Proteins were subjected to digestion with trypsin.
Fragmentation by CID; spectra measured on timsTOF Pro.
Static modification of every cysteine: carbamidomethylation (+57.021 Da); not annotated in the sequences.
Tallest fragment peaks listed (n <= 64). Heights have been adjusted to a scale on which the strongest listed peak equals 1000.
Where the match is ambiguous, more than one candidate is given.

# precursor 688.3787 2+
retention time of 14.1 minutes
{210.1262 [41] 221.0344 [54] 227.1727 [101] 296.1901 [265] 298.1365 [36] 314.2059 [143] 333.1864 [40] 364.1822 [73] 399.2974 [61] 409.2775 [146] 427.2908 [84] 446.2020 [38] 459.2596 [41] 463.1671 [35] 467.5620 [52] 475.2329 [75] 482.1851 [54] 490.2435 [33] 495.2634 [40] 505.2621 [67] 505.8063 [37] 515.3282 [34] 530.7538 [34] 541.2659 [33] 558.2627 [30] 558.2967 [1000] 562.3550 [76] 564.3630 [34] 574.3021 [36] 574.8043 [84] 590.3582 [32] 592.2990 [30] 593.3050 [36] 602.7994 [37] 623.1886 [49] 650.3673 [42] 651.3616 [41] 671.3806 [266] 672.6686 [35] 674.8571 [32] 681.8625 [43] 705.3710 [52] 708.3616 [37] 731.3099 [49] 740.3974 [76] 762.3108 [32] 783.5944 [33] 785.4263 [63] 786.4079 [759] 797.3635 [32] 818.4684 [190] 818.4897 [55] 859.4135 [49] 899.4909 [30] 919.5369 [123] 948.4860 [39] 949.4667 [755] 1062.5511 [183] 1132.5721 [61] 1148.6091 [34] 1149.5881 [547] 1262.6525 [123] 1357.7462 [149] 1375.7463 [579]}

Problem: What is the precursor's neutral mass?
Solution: Subtract 1.00728 from the m/z and multiply the result by 2: 1374.743 Da.

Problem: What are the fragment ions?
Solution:
227.1727  b2
314.2059  b3
333.1864  y3
364.1822  int SLY
399.2974  a4
409.2775  b4-18
427.2908  b4
475.2329  y9^2
505.2621  int LYN(deam)I
541.2659  y6-17
558.2967  y6
562.3550  a5
590.3582  b5
671.3806  y7
705.3710  b6
786.4079  y8
818.4684  b7
949.4667  y9
1062.5511  y10
1132.5721  y11-17
1149.5881  y11
1262.6525  y12
1375.7463  p

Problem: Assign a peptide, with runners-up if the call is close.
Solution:
* IISLYN(deam)IGPAASR - almost certain

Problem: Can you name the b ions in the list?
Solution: b2, b3, b4, b5, b6 and b7.